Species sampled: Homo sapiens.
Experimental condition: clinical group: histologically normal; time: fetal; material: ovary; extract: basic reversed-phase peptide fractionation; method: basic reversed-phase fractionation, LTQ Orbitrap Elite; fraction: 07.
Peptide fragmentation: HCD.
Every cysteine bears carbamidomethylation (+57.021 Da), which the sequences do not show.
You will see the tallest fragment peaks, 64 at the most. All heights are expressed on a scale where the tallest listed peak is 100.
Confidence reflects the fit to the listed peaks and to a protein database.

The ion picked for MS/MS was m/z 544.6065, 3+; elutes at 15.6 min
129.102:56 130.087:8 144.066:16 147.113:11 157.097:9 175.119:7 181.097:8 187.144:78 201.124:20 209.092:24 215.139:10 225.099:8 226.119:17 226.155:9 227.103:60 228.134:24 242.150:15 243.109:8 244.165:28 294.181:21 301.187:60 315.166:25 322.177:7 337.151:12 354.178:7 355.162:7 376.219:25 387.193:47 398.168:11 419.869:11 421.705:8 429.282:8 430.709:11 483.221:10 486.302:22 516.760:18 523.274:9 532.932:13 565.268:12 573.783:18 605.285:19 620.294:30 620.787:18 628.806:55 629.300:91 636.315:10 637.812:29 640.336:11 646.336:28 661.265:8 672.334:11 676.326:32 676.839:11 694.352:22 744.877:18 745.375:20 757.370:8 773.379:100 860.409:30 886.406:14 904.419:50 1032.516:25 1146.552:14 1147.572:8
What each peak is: {"y1": 147.11, "y2": 244.17, "y3": 301.19, "y4": 429.28, "y5": 486.30, "y6": 646.34, "y8": 904.42, "y9": 1032.52, "y9^2": 516.76, "y10": 1146.55, "y10^2": 573.78, "y11^2": 637.81, "y12^2": 694.35, "y13^2": 744.88, "b1": 144.07, "y1-H2O": 129.10, "y1-NH3": 130.09, "y2-H2O": 226.16, "y6-NH3": 629.30, "y7-H2O": 757.37, "y8-H2O": 886.41, "y10-NH3^2": 565.27, "y11-H2O^2": 628.81, "b2-H2O": 227.10, "int TL-CO": 187.14, "int TL": 215.14, "int LQ": 242.15, "int QN": 243.11, "y13^2 iso1": 745.38}
Ranking:
  [Acetyl]-TTLQNKEECGKGPK, secure
Molecular formula: C67H114N20O25S
Calculated mass: 1630.7985 Da
Mass error: -0.5 ppm
Protein match: Zinc finger CW-type PWWP domain protein 1 (ZCWPW1, Q9H0M4)
Neutral mass: 1630.798 Da
Residues whose order the peaks leave open: none